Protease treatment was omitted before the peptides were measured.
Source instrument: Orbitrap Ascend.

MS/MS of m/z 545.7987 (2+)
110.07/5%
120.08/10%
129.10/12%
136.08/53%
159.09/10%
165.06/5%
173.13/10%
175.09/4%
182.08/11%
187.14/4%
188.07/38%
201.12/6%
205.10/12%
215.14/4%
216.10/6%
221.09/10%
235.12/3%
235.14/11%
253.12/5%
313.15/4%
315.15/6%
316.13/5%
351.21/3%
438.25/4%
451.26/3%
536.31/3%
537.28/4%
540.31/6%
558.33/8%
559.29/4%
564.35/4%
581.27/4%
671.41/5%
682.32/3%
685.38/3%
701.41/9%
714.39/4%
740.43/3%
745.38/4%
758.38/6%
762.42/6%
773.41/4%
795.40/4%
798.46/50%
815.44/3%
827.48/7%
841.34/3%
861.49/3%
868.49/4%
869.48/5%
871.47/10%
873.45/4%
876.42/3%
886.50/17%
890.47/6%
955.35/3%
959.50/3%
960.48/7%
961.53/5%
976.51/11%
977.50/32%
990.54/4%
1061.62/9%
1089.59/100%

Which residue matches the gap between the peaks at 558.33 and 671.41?
The gap equals 113.08 and corresponds to leucine or isoleucine (L/I), which has a residue mass of 113.08.

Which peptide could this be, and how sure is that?
ISQKTLSQW - confident

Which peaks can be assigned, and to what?
y8 977.50, b8 886.50, y1 205.10, imm. W 159.09, a2 173.13, b5 558.33, y8-NH3 960.48, y7 890.47, y2-H2O 315.15, y6 762.42, b2 201.12, b5-H2O 540.31, y2-NH3 316.13, b6 671.41, b8-NH3 869.48, b8-H2O 868.49, precursor-NH3++ 537.28, y7-NH3 873.45, y8-H2O 959.50, b7-H2O 740.43